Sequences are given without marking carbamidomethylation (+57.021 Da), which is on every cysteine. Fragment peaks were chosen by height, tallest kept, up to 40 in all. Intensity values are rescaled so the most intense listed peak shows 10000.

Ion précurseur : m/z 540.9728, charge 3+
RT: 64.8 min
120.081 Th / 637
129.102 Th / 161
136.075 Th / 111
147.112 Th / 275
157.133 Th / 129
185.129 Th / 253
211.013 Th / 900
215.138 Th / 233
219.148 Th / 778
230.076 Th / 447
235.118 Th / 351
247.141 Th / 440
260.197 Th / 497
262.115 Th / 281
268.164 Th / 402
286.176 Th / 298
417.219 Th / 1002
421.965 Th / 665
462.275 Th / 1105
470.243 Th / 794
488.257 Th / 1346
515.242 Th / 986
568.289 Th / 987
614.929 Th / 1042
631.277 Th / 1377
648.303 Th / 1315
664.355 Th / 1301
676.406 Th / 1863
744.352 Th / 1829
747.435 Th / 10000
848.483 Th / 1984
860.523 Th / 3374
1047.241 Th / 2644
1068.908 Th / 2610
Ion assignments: 147.11 is y1 | 260.20 is y2 | 462.28 is y4 | 676.41 is y6 | 747.44 is y7 | 860.52 is y8 | 247.14 is b2 | 648.30 is b6 | 129.10 is y1-H2O | 631.28 is b6-NH3 | 744.35 is b7-NH3 | 219.15 is a2 | 157.13 is internal-IA-CO | 185.13 is internal-IA | 215.14 is internal-TL | 230.08 is internal-DN | 268.16 is internal-IAT-H2O | 286.18 is internal-IAT | 417.22 is internal-ATLM | 120.08 is immonium F
Ranking:
1. VFATDNLIATLMAIK - confident
Mods: none
Formula: C74H125N17O21S
Monoisotopic mass: 1619.8957 Da
Mass error: +0.6 ppm
Intensity explained: 62%
Bond coverage: 8 of 14
Protein match: Eukaryotic translation initiation factor 3 subunit 7 (PPAR00522_LOCUS16816, A0A7S0YMD9)
Observed mass: 1619.897 Da
Stretches of unproven order: V1-F2, A3-N6, T10-L11, M12-A13

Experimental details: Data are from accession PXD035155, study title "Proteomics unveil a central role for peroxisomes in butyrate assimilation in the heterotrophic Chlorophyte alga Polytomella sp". The sample was sourced from Polytomella sp. SAG 198.80. Sample conditions: strain: SAG 198.80; material: cells; medium: HBP medium with butyrate (1 gC/L); time: exponential growth phase. The proteins were cleaved with trypsin. Source instrument: Q Exactive HF.